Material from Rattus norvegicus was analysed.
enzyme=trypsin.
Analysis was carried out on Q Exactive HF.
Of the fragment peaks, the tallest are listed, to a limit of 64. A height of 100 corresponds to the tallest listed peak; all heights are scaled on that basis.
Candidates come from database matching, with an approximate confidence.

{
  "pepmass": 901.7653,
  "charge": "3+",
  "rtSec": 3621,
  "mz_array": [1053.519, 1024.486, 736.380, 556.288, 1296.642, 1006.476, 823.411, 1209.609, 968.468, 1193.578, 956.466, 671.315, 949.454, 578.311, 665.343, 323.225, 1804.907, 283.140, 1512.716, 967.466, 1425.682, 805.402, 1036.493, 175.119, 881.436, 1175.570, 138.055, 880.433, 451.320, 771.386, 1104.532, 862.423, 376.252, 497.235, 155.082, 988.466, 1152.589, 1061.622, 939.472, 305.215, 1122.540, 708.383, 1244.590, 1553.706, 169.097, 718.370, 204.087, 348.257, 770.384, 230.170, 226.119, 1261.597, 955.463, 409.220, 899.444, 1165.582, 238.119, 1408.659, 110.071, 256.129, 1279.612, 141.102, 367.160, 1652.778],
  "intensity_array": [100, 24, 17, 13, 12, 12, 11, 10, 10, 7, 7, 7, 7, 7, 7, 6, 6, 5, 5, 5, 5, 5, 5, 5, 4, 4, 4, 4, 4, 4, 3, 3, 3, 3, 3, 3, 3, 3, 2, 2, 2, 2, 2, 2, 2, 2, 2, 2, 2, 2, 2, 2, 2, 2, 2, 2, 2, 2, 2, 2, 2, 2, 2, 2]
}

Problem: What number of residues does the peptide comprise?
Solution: 25 residues in total.

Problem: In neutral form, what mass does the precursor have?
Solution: That works out to 2702.274 Da: (m/z − 1.00728) × 3.

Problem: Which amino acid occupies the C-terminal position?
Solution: Arginine [R].

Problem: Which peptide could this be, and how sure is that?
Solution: (+304.21)-ASDSASGSGPASESGVPGQVDFYAR (confident, 99%)

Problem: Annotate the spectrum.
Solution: y1 = 175.119; internal GPA = 226.119; internal PAS-H2O = 238.119; internal PAS = 256.129; internal PGQ = 283.140; tag ion = 305.215; a1 = 348.257; b1 = 376.252; y3 = 409.220; internal PGQVD = 497.235; y4 = 556.288; b3 = 578.311; b4 = 665.343; y5 = 671.315; a5 = 708.383; b5-H2O = 718.370; b5 = 736.380; y6 = 770.384; b6-H2O = 805.402; b6 = 823.411; b7-H2O = 862.423; b7 = 880.433; a8 = 939.472; b8-H2O = 949.454; y8 = 955.463; b8 = 967.466; b9-H2O = 1006.476; b9 = 1024.486; b12-H2O = 1261.597; b12 = 1279.612; b13 = 1408.659